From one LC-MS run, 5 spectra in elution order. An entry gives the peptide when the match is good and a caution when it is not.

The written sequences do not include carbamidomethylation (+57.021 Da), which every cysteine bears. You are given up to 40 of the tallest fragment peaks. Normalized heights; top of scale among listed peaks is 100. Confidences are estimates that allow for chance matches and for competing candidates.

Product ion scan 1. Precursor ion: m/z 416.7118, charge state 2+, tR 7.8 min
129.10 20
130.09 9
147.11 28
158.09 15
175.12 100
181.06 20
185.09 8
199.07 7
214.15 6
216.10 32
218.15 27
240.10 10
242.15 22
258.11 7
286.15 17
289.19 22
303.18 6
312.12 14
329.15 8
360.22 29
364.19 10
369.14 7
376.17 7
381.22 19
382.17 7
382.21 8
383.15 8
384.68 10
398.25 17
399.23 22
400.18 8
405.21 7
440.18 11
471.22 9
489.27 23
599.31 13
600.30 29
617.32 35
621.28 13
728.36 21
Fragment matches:
- 129.10: y1-H2O
- 130.09: y1-NH3
- 147.11: y1
- 199.07: b2-NH3
- 216.10: b2
- 218.15: y2
- 240.10: int. QE-H2O
- 258.11: int. QE
- 289.19: y3
- 329.15: int. QEA
- 360.22: y4
- 364.19: y7-H2O^2
- 400.18: int. QEAA
- 489.27: y5
- 599.31: y6-H2O
- 600.30: y6-NH3
- 617.32: y6
- 728.36: y7-NH3
Interpretation: SQQEAAAK (confident, 99%)
Modified residues: none; Monoisotopic mass: 831.4086 Da; Precursor mass error: +0.5 ppm; Matched intensity: 49%

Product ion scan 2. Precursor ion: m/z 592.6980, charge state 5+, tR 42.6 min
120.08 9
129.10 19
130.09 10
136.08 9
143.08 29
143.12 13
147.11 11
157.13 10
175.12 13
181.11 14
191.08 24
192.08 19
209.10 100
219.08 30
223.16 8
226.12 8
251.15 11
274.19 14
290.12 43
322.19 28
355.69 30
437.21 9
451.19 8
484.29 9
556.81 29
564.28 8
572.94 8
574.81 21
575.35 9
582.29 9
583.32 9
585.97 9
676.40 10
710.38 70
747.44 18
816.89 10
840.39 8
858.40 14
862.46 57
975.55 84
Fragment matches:
- 129.10: y1-H2O
- 130.09: y1-NH3
- 147.11: y1
- 191.08: a2
- 219.08: b2
- 290.12: b3
- 355.69: y6^2
- 451.19: int. PESH
- 484.29: y4
- 556.81: y10^2
- 564.28: int. PESHL
- 710.38: y6
Interpretation: SMALPQEQSQHPKPSEASTTLPESHLK via the M+1 peak (tentative, 55%)
Probable second peptide in the scan: AHLDATTVLSR/2 at m/z 592.33, with y1 175.12, b2 209.10, b3 322.19, b4 437.21, y5 575.35, y6 676.40, y7 747.44, y8 862.46, y9 975.55

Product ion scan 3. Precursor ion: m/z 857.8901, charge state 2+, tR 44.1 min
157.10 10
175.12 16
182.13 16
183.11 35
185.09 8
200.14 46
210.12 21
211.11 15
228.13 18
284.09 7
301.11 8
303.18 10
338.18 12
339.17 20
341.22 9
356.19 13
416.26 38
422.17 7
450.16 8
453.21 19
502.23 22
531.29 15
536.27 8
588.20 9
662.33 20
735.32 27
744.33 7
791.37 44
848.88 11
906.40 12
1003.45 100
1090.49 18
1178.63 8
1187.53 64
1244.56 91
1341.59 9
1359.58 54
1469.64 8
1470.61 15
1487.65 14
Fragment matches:
- 157.10: int. PS-CO
- 175.12: y1
- 185.09: int. PS
- 200.14: a2
- 210.12: b2-H2O
- 211.11: b2-NH3
- 228.13: b2
- 301.11: int. QN[Deamidated]G
- 303.18: y2
- 338.18: b3-H2O
- 339.17: b3-NH3
- 356.19: b3
- 416.26: y3
- 453.21: b4-H2O
- 502.23: y8^2
- 531.29: y4
- 588.20: int. PDEMD
- 662.33: y5
- 735.32: y13-H2O^2
- 744.33: y13^2
- 791.37: y6
- 848.88: parent-H2O^2
- 906.40: y7
- 1003.45: y8
- 1090.49: y9
- 1187.53: y10
- 1244.56: y11
- 1359.58: y12
- 1469.64: y13-H2O
- 1470.61: y13-NH3
- 1487.65: y13
Interpretation: QVQN[Deamidated]GPSPDEMDIQR (confident, 99%)
Modified residues: deamidation on N4; Monoisotopic mass: 1713.7628 Da; Precursor mass error: +1.7 ppm; Matched intensity: 88%

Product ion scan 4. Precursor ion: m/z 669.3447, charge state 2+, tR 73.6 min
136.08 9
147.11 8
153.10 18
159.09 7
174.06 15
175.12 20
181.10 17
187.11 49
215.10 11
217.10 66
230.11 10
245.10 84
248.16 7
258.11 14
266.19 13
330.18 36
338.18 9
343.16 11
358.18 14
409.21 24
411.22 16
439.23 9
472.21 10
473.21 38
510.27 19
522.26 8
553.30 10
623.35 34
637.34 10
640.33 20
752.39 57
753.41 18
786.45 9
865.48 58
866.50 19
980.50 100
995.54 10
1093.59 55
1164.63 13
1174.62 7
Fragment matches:
- 136.08: imm. Y
- 174.06: b1
- 175.12: y1
- 217.10: a2
- 245.10: b2
- 330.18: a3
- 338.18: y2
- 358.18: b3
- 439.23: y3
- 473.21: b4
- 510.27: y4
- 623.35: y5
- 752.39: y6
- 865.48: y7
- 980.50: y8
- 1093.59: y9
- 1164.63: y10
Interpretation: [Acetyl]-MALDIEIATYR (confident, 99%)
Modified residues: acetylation on the N-terminus; Monoisotopic mass: 1336.6697 Da; Precursor mass error: +3.9 ppm; Matched intensity: 66%

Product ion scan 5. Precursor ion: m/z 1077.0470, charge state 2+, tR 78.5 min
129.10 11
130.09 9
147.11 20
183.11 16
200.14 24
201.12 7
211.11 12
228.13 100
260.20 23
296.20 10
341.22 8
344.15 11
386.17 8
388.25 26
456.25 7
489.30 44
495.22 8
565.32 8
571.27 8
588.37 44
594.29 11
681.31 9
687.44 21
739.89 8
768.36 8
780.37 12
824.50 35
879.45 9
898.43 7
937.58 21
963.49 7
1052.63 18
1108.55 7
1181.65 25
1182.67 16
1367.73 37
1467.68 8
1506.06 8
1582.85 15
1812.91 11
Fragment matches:
- 129.10: y1-H2O
- 130.09: y1-NH3
- 147.11: y1
- 183.11: int. VT-H2O
- 200.14: a2
- 201.12: int. VT
- 211.11: b2-NH3
- 228.13: b2
- 260.20: y2
- 341.22: b3
- 344.15: int. LDD
- 388.25: y4
- 456.25: b4
- 489.30: y5
- 495.22: int. EDIH
- 571.27: b5
- 588.37: y6
- 687.44: y7
- 739.89: y13-NH3^2
- 824.50: y8
- 898.43: y16-NH3^2
- 937.58: y9
- 963.49: y17^2
- 1181.65: y11
- 1367.73: y12
Interpretation: LNLDDSQWEDIHVVTGALK (confident, 99%)
Modified residues: none; Monoisotopic mass: 2152.0800 Da; Precursor mass error: -0.3 ppm; Matched intensity: 77%

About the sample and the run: Taxon: Homo sapiens. The digesting enzyme was trypsin. Fragmentation: HCD.